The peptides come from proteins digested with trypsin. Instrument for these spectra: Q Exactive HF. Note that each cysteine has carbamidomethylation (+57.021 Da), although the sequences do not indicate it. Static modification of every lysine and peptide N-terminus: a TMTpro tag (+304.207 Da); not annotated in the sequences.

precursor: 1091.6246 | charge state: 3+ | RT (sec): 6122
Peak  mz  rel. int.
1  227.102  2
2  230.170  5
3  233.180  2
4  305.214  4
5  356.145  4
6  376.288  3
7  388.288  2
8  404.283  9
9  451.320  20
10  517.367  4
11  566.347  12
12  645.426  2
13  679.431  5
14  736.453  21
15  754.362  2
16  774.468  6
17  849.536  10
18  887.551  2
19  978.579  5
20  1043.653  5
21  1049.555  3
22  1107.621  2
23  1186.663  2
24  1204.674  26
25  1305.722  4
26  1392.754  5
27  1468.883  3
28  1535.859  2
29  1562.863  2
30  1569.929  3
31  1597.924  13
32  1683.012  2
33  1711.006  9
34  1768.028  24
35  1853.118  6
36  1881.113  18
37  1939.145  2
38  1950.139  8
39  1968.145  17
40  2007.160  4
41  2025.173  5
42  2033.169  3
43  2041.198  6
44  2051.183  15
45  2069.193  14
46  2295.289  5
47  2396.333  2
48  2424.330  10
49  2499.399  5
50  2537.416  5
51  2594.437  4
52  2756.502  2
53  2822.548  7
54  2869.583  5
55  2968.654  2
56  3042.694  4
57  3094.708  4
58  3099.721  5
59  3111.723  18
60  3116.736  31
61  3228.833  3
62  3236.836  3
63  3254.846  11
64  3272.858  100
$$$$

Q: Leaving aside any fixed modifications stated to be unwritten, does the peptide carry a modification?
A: No, none to report.

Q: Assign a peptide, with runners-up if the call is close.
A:
  VIQELRPTLNELGISTPEELGLDK [0.99]

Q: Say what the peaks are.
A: 227.102: internal-PE; 305.214: intact tag; 356.145: internal-PEE; 376.288: a1; 404.283: b1; 451.320: y1; 517.367: b2; 566.347: y2; 645.426: b3; 679.431: y3; 736.453: y4; 774.468: b4; 849.536: y5; 887.551: b5; 978.579: y6; 1043.653: b6; 1107.621: y7; 1186.663: y8-H2O; 1204.674: y8; 1305.722: y9; 1392.754: y10; 1468.883: b10; 1562.863: y12; 1569.929: a11; 1597.924: b11; 1683.012: a12; 1711.006: b12; 1768.028: b13; 1853.118: a14; 1881.113: b14; 1950.139: b15-H2O; 1968.145: b15; 2041.198: a16; 2051.183: b16-H2O; 2069.193: b16; 2295.289: b18; 2396.333: a19; 2424.330: b19; 2499.399: y20; 2537.416: b20; 2594.437: b21; 2756.502: y22; 2822.548: b23; 2869.583: y23; 3272.858: parent

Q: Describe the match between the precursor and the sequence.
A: Using the theoretical m/z of 1091.6248, one obtains an error of -0.1 ppm.